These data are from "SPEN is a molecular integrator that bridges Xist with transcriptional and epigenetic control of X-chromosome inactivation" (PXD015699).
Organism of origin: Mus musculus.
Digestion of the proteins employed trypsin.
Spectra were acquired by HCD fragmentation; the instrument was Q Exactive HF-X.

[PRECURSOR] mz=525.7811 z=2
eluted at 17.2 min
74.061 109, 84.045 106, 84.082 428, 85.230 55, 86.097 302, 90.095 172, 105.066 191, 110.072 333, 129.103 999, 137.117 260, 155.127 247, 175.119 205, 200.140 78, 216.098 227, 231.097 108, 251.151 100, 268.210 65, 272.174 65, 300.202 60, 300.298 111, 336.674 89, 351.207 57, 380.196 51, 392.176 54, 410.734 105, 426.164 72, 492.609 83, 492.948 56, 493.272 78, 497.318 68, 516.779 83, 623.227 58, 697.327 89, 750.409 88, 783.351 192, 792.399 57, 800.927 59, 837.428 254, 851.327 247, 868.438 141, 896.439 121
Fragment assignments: 155.127 y1 +K(+8), 268.210 y2 +I, 410.734 y6 2+, 231.097 b2 +TE, 783.351 b6, 392.176 b6 2+, 896.439 b7 +I, 137.117 y1-H2O, 74.061 a1, 868.438 a7, 516.779 p-H2O 2+, 84.045 imm(E-H2O), 86.097 imm(L/I)
Putative IDs: {"TEER(+10)EQIK(+8)": 0.30}
Observed mass: 1049.548 Da